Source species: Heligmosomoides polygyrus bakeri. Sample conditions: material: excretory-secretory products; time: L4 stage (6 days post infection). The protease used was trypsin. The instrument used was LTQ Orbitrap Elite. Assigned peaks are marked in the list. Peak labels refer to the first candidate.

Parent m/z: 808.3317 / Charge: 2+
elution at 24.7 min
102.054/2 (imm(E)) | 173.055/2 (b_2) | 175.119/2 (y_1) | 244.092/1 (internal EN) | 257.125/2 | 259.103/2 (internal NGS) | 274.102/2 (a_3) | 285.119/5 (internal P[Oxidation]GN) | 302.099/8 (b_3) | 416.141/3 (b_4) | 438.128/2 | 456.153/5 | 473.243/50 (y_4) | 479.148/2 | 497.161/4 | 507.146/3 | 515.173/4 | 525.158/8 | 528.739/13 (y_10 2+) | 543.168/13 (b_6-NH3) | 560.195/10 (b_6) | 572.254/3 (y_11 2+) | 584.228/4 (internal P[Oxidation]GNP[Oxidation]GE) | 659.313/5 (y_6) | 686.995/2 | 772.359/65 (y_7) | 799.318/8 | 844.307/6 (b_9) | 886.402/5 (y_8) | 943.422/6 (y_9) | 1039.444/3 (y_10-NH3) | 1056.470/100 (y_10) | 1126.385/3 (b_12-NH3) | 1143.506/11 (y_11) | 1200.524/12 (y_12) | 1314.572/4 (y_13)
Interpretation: DGENGSP[Oxidation]GNP[Oxidation]GEP[Oxidation]GQR (more likely than not)
Precursor neutral mass: 1614.649 Da